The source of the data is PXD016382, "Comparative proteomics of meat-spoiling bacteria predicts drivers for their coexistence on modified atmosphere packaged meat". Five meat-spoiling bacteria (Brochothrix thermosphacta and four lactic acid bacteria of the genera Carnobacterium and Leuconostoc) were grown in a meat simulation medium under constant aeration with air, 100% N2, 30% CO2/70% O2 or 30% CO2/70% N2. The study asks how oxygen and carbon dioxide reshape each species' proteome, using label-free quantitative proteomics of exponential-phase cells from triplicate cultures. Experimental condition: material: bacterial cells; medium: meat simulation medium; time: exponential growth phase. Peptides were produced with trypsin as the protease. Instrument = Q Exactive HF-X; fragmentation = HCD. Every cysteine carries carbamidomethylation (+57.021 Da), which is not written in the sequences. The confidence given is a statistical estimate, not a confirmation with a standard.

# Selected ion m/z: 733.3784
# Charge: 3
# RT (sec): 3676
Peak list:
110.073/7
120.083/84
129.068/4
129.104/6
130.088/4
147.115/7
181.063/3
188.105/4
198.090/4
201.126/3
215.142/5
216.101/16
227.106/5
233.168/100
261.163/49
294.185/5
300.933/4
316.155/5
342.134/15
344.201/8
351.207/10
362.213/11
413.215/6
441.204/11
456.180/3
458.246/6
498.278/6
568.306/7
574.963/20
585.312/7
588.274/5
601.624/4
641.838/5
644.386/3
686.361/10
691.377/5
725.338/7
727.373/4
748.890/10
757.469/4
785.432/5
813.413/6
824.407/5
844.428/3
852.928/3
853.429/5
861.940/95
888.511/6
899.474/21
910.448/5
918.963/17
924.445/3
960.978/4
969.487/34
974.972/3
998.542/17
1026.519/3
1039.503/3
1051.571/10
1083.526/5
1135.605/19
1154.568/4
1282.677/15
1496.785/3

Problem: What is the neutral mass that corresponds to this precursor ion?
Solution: Multiplying (m/z − 1.00728) by 3 gives a neutral mass of 2197.113 Da.

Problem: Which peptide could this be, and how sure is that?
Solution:
1. FLTNPEDVFHVNVTSFGFK | 0.99

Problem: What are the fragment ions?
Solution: 110.07 -> imm H, 120.08 -> imm F, 129.10 -> y1-H2O, 130.09 -> y1-NH3, 147.12 -> y1, 188.11 -> int TN-CO, 198.09 -> int TN-H2O, 215.14 -> int LT, 216.10 -> int TN, 227.11 -> int PE, 233.17 -> a2, 261.16 -> b2, 294.19 -> y2, 342.13 -> int PED, 344.20 -> b3-H2O, 351.21 -> y3, 362.21 -> b3, 441.20 -> int PEDV, 456.18 -> int NPED, 458.25 -> b4-H2O, 498.28 -> y4, 568.31 -> y10++, 585.31 -> y5, 588.27 -> int PEDVF, 641.84 -> y11++, 686.36 -> y6, 691.38 -> y12++, 725.34 -> int PEDVFH, 727.37 -> parent-H2O+++, 748.89 -> y13++, 785.43 -> y7, 813.41 -> y14++, 852.93 -> y15-H2O++, 853.43 -> y15-NH3++, 861.94 -> y15++, 899.47 -> y8, 910.45 -> y16-NH3++, 918.96 -> y16++, 960.98 -> y17-NH3++, 969.49 -> y17++, 998.54 -> y9, 1026.52 -> b18++, 1135.61 -> y10, 1282.68 -> y11, 1496.79 -> y13
Probable second peptide in the scan: LSDVYMINELLR/2 at m/z 733.40, with 201.13 -> b2, 316.16 -> b3, 757.47 -> y6, 888.51 -> y7, 1051.57 -> y8